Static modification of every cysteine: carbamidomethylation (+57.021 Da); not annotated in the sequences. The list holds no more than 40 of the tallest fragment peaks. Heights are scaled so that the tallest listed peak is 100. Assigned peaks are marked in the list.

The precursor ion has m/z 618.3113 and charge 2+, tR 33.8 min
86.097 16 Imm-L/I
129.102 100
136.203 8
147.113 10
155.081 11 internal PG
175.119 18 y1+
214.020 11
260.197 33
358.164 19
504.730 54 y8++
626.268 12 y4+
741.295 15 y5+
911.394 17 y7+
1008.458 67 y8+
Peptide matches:
* VKPGLDYCQR, probability 0.99
Modifications: only the fixed ones
Chemical formula: C53H86N16O16S
Monoisotopic mass: 1234.6128 Da
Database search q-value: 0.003
Protein: Acetyl-S-AcpK beta-ketothioester polyketide intermediate transferase (BATR1942_06380, A0ABM5LWW8)
Residues: 284-293
Precursor neutral mass: 1234.608 Da
Stretches of unproven order: V1-K2, G4-L5, Y7-Q9

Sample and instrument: The biological material was derived from Bacillus atrophaeus ATCC 9372. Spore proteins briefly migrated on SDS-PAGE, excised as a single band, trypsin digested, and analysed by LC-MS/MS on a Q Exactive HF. Sample conditions: strain: ATCC 9372; material: spores; extract: SDS-PAGE single band, trypsin digest. Proteolysis: trypsin. Measurements were performed with Q Exactive HF as the instrument.